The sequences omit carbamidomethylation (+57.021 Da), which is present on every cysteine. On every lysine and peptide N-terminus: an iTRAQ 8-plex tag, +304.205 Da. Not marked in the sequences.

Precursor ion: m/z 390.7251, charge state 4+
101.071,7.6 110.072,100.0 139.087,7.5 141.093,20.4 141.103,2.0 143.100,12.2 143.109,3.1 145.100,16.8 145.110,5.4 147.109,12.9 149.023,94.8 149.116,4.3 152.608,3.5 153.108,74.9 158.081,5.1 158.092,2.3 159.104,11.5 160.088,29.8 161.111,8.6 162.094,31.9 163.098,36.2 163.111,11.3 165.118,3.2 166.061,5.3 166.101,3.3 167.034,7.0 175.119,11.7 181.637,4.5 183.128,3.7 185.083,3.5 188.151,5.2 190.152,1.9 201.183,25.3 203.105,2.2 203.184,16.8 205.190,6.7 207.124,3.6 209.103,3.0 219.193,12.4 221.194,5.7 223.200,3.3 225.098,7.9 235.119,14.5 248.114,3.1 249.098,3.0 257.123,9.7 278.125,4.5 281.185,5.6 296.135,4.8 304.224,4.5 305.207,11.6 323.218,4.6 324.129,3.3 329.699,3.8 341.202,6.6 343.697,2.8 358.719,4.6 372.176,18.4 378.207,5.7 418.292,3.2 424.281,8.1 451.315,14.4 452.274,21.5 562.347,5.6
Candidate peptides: no peptide assigned
Neutral mass: 1558.871 Da

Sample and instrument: Sample species: Homo sapiens. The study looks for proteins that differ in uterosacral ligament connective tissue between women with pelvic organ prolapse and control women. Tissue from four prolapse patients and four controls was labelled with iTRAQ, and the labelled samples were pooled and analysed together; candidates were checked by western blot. Experimental condition: material: uterosacral ligament connective tissue. Proteins were proteolysed with trypsin. Data acquired on Q Exactive.